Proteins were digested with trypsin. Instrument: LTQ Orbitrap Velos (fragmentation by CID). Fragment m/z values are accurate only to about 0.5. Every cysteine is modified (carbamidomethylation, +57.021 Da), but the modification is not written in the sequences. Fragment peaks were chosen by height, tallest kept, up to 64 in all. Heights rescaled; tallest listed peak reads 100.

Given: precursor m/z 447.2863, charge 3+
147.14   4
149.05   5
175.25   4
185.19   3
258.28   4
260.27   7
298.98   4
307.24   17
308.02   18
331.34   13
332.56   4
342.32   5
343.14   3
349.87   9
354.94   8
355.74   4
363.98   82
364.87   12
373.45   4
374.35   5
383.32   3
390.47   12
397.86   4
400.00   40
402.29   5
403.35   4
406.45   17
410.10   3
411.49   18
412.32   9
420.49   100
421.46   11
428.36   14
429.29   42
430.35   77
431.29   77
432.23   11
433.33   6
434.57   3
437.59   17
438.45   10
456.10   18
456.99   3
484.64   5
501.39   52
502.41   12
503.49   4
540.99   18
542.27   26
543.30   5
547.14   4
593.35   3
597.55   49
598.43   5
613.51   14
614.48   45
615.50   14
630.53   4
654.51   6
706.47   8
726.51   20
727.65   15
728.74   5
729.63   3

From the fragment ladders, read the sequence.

Converting the precursor at m/z 447.2863 (3+) to neutral mass gives 1338.837 Da.

y-ion series, C-terminus onward, starting at 19.018 (water plus a proton):
y1 147.14: +128.12 = K/Q
y2 260.27: +113.13 = L/I
y3 373.45: +113.18 = L/I
y4 430.35: +56.90 = G
y5 501.39: +71.04 = A
y6 614.48: +113.09 = L/I
From the final y ion to the full peptide (MH+): 725.36 = an unread stretch

b ladder (N-terminus first), start = proton (1.007):
b(n) 429.29: +428.28 = an unread stretch
b(n) 542.27: +112.98 = L/I
b(n) 613.51: +71.24 = A
b(n) 726.51: +113.00 = L/I

That gives <gap 428.28>LALLAGLL(K/Q); these steps do not settle the rest. Each L may be isoleucine.

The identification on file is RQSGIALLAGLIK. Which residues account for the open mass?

Gap 428.28 -> RQSG (428.213)
Peptide mass: 1338.835 Da (calculated).

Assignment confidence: secure, 99%
Labelled peaks: 147.14 y1 | 260.27 y2 | 307.24 b6^2 | 308.02 y6^2 | 363.98 b7^2 | 373.45 y3 | 400.00 y8^2 | 411.49 b8-H2O^2 | 420.49 b8^2 | 429.29 b4 | 430.35 y4 | 456.10 b9^2 | 501.39 y5 | 502.41 y5 M+1 | 540.99 b11^2 | 542.27 b5 | 543.30 b5 M+1 | 597.55 b12^2 | 613.51 b6 | 614.48 y6 | 615.50 y6 M+1 | 726.51 b7